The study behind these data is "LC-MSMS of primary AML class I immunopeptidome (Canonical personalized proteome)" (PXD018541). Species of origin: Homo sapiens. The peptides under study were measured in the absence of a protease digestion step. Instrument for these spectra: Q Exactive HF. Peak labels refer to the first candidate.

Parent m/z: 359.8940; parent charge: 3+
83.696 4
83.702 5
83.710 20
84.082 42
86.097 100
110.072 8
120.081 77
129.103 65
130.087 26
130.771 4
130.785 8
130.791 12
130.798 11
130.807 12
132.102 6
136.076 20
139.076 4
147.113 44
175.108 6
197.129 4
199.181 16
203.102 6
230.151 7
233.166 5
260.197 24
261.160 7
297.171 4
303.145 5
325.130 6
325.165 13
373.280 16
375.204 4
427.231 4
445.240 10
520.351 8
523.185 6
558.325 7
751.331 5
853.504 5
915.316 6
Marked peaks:
ion	m/z
y1	147.113
y2	260.197
y3	373.280
y4	520.351
b2	203.102
b4	445.240
b5	558.325
y1-18	129.103
y1-17	130.087
b4-18	427.231
a2	175.108
int TK	230.151
int LF-28	233.166
int LF	261.160
int NLF	375.204
Imm-K-17	84.082
Imm-L/I	86.097
Imm-F	120.081
Suggested sequence: TTKNLFLIK
P(correct): 0.99
Theoretical neutral mass: 1076.6594 Da; Mass error: +0.7 ppm; Explained intensity: 71%; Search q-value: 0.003; Protein match: NudC domain-containing protein 1 (NUDCD1, Q96RS6); Residues: 570-578; Taxon: Homo sapiens